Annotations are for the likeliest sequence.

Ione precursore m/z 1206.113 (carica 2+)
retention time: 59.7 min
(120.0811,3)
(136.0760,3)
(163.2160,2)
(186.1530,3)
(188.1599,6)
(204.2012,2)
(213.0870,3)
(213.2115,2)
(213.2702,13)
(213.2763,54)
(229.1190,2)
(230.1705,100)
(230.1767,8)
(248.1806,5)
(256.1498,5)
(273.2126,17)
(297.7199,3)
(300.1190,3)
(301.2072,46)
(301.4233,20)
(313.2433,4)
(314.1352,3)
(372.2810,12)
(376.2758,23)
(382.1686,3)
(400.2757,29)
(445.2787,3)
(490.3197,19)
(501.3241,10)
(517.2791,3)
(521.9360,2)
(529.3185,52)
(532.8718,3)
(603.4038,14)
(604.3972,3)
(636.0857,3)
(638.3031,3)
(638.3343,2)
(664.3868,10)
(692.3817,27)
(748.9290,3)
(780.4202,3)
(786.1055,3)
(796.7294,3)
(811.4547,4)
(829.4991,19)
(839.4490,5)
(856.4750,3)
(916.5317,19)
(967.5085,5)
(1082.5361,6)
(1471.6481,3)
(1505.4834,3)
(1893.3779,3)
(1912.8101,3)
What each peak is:
- 376.28: y1 +K[+229.1629]
- 490.32: y2 +N
- 603.40: y3 +L
- 829.50: y5 +PE
- 916.53: y6 +S
- 301.21: b1 +[+229.1629]-A
- 400.28: b2 +V
- 529.32: b3 +E
- 692.38: b4 +Y
- 839.45: b5 +F
- 967.51: b6 +Q
- 1082.54: b7 +D
- 273.21: a1
- 372.28: a2
- 501.32: a3
- 664.39: a4
- 811.45: a5
- 213.09: int. PD
- 229.12: int. VE
- 300.12: int. SPD
- 314.14: int. SPE
- 120.08: imm F
- 136.08: imm Y
- 230.17: whole tag
Proposed peptide: [+229.1629]-AVEYFQDNSPDSPELNK[+229.1629]
Confidence in the match: 99%
Runners-up: none close
Modified residues: a TMT 6/10/11-plex tag on the N-terminus and a TMT 6/10/11-plex tag on K17
Formula: C101[13C]8H165N23[15N]2O36
Calculated mass: 2410.2058 Da
Explained intensity: 71%
Order taken from the database: N8-D11, P13-E14

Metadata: Organism(s): Mus musculus. The protein sample was treated with trypsin for digestion. Run on Q Exactive HF, fragmented with HCD.